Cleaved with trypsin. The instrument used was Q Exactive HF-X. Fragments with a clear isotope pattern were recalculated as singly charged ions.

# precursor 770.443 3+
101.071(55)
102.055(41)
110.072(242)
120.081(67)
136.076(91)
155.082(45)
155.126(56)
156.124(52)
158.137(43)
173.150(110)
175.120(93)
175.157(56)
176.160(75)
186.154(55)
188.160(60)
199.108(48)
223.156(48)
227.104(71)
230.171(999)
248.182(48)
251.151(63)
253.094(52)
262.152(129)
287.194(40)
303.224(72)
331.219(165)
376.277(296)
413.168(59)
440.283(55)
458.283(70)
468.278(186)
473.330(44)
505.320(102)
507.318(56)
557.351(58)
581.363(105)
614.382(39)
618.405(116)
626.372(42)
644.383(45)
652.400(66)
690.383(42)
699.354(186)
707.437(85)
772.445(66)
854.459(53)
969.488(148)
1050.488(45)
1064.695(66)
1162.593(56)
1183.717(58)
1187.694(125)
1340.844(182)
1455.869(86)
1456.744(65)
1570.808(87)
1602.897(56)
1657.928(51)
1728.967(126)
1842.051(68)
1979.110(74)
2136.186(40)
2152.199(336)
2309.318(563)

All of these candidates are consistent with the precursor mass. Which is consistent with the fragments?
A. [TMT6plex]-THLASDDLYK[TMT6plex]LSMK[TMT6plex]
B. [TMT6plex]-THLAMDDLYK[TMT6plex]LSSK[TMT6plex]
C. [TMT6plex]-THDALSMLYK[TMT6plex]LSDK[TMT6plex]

A, i.e. [TMT6plex]-THLASDDLYK[TMT6plex]LSMK[TMT6plex].

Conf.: confident
Peak labels: 110.07 (imm H) | 136.08 (imm Y) | 230.17 (cleaved tag) | 303.22 (a1) | 331.22 (b1) | 376.28 (y1) | 440.28 (a2) | 468.28 (b2) | 507.32 (y2) | 581.36 (b3) | 614.38 (y6^2+) | 652.40 (b4) | 707.44 (y4) | 854.46 (b6) | 969.49 (b7) | 1064.70 (y5) | 1340.84 (y7) | 1455.87 (y8) | 1602.90 (b10) | 1657.93 (y10) | 1728.97 (y11) | 1842.05 (y12) | 1979.11 (y13) | 2309.32 (parent)